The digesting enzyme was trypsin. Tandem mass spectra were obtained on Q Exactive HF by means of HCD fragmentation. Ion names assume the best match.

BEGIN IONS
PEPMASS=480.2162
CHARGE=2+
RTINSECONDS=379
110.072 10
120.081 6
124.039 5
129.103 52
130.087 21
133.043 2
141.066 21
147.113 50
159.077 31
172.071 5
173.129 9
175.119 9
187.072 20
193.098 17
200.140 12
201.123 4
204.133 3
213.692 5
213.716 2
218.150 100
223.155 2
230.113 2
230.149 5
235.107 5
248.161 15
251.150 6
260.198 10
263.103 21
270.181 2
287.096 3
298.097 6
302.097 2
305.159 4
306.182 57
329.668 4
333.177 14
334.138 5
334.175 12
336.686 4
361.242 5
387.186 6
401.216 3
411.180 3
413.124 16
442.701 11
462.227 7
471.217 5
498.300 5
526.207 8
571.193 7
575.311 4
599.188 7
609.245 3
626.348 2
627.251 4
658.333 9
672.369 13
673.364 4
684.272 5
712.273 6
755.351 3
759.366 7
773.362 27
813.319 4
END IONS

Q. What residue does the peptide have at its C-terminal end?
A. That is lysine (K).

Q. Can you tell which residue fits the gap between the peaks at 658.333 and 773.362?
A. The residue mass of aspartate (D) is 115.027, which matches the gap of 115.029.

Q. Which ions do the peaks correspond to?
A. y1+ +K at 147.113, y2+ +T at 248.161, y3+ +I at 361.242, y4+ +H at 498.300, y5+ +C[+57.0215] at 658.333, y5++ at 329.668, y6+ +D at 773.362, y6++ at 387.186, b2+ +GE at 187.072, b3+ +D at 302.097, b5+ +C[+57.0215]H at 599.188, b6+ +I at 712.273, b7+ +T at 813.319, y1-H2O+ at 129.103, y1-NH3+ at 130.087, y2-H2O+ at 230.149, y6-H2O+ at 755.351, y7-H2O++ at 442.701, a2+ at 159.077, a5+ at 571.193, a6+ at 684.272, p-H2O++ at 471.217, int C[+57.0215]HI at 411.180, int DC[+57.0215]H at 413.124, int DC[+57.0215]HI at 526.207, H immonium at 110.072, C(cam) immonium at 133.043

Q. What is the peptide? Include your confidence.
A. GEDC[+57.0215]HITK 99%

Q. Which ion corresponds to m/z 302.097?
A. The ion observed at m/z 302.097 is b3+. It represents the first 3 residues (GED), charge 1+.

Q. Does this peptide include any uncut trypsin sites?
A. None were missed.